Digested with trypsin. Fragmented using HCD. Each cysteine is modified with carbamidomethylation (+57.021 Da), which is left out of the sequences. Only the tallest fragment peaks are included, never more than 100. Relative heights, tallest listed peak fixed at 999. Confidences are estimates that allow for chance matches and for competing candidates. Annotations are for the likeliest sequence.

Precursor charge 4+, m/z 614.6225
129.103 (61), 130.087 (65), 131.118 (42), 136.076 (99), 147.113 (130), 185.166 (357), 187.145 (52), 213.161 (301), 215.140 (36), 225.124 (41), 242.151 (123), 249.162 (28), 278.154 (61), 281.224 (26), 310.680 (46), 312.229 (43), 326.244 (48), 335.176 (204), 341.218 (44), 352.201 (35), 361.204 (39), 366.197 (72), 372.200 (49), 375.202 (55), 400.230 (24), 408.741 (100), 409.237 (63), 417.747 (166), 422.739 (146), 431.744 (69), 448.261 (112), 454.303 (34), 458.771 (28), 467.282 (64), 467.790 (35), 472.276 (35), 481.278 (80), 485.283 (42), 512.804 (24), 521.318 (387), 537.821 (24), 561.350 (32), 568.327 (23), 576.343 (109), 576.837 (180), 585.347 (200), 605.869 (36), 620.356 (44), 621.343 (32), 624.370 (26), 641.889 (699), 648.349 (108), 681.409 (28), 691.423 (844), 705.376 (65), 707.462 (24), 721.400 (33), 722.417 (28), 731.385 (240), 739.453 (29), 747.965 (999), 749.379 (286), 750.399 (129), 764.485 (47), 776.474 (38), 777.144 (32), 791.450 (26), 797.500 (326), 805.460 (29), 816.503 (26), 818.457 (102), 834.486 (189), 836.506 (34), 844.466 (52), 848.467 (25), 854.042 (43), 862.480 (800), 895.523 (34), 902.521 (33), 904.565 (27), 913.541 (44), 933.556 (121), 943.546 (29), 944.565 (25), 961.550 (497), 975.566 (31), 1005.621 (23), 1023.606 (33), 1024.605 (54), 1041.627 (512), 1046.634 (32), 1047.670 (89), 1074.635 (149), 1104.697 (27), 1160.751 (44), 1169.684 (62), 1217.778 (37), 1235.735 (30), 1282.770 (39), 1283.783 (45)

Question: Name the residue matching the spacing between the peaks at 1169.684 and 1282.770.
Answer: Spacing 113.086 -> leucine or isoleucine (L/I), residue mass 113.084.

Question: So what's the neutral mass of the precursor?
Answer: It comes to 2454.461 Da, via (m/z − 1.00728) × 4.

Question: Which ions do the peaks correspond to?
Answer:
y1 147.11
y2 278.15
y3 335.18
y4 448.26
y5 561.35
y9 1041.63
y9++ 521.32
y10 1169.68
y10++ 585.35
y11 1282.77
y11++ 641.89
y12++ 691.42
y13++ 747.97
y14++ 797.50
y15++ 854.04
y16++ 904.57
y20+++ 776.47
b4 372.20
b5 485.28
b6 648.35
b7++ 375.20
b8 862.48
b8++ 431.74
b9 961.55
b9++ 481.28
b10 1074.64
b10++ 537.82
y1-H2O 129.10
y1-NH3 130.09
y9-NH3 1024.61
y9-NH3++ 512.80
y10-NH3++ 576.84
y13-NH3++ 739.45
b7-H2O 731.39
b7-H2O++ 366.20
b8-H2O 844.47
b8-H2O++ 422.74
b9-H2O 943.55
b9-H2O++ 472.28
a6 620.36
a8 834.49
a9 933.56
a10 1046.63
int LV-CO 185.17
int TL-CO 187.15
int LV 213.16
int TL 215.14
int LQ 242.15
int VLV 312.23
int LVL 326.24
int VLQ 341.22
int LVLQ 454.30
int PQRVLL 707.46
imm. Y 136.08
y11 iso1 1283.78

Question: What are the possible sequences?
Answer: GASRLYTLVLVLQPQRVLLGMK - 99%

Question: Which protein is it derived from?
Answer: Oxidized purine nucleoside triphosphate hydrolase (NUDT1, P36639), residues 2 to 23.

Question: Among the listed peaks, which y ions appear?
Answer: y1, y2, y3, y4, y5, y9, y10, y11, y12, y13, y14, y15, y16 and y20.